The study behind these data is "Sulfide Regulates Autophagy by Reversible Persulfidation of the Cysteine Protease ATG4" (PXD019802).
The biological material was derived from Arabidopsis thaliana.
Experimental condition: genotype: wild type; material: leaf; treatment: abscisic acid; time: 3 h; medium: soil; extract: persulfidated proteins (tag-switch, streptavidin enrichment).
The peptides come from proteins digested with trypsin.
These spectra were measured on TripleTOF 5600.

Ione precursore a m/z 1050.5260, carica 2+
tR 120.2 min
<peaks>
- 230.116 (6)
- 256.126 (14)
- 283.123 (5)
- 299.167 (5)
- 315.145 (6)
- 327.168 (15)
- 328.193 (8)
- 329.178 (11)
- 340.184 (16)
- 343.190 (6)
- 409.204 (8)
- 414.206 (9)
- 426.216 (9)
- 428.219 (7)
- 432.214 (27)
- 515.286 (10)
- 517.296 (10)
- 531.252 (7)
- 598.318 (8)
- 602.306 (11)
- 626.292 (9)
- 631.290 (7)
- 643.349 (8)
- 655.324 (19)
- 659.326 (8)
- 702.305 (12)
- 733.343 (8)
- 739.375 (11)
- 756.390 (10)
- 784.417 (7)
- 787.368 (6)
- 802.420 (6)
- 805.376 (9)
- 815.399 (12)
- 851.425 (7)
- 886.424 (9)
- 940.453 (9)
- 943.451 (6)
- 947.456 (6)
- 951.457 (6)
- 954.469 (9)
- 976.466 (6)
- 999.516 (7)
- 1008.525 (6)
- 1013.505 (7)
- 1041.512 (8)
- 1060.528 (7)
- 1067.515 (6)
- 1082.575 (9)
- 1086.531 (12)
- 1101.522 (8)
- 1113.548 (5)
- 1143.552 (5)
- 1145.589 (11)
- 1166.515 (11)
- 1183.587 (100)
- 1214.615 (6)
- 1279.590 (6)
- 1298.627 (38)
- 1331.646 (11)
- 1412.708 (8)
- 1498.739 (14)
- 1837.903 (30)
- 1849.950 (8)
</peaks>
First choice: YVPLESLDPSLALGFYC[+57.0215]R
Conf.: 0.99
Elemental formula: C97H146N22O28S
Error: -1.1 ppm
Bond coverage: 9 of 17
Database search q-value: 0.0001
Order not shown by the fragments: Y1-V2, P3-E5, S6-L7, G14-R18
What each peak is: y5 at 702.305, b7-18 at 784.417, b7 at 802.420, y14-18^2+ at 805.376, y6 at 815.399, y7 at 886.424, y8 at 999.516, parent-18^2+ at 1041.512, y9 at 1086.531, y10 at 1183.587, b11 at 1214.615, y11 at 1298.627, y13 at 1498.739, y16 at 1837.903